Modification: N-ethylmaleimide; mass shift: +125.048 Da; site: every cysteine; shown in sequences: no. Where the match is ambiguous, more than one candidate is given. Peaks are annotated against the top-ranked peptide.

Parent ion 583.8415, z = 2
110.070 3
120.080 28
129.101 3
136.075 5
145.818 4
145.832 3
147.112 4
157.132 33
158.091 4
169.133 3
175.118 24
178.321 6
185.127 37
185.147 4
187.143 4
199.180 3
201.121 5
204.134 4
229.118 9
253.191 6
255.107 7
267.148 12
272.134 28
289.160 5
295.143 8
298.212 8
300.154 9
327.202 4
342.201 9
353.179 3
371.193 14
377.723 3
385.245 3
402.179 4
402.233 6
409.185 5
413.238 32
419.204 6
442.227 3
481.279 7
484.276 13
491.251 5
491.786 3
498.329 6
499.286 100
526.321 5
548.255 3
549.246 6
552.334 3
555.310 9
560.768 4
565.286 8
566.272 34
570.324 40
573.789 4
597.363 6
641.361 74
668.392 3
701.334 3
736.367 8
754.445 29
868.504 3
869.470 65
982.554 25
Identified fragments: 147.112 -> y1 +K | 204.134 -> y2 +G | 402.233 -> y4 +PT | 499.286 -> y5 +P | 570.324 -> y6 +A | 641.361 -> y7 +A | 754.445 -> y8 +I | 377.723 -> y8++ | 869.470 -> y9 +D | 982.554 -> y10 +I | 491.786 -> y10++ | 185.127 -> b2 +AL | 298.212 -> b3 +I | 413.238 -> b4 +D | 526.321 -> b5 +I | 597.363 -> b6 +A | 668.392 -> b7 +A | 129.101 -> y1-H2O | 481.279 -> y5-H2O | 157.132 -> a2 | 385.245 -> a4 | 498.329 -> a5 | 201.121 -> internal-ID-CO | 229.118 -> internal-ID | 300.154 -> internal-DIA | 342.201 -> internal-LID | 353.179 -> internal-PPTG | 371.193 -> internal-DIAA
Call: ALIDIAAPPTGK
P(correct): 0.99
PTMs: none; Matched intensity: 66%; Observed mass: 1165.668 Da; Residues the ladder does not order: A1-L2, P9-T10

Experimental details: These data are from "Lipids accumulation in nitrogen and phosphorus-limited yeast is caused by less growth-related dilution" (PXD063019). Species listed for the study: Yarrowia lipolytica and Rhodotorula toruloides. Recorded for this sample: strain: IFO0880; material: cells; method: label-free data-dependent acquisition, Orbitrap Fusion Lumos. For digestion, trypsin was used. Ion dissociation was performed by HCD.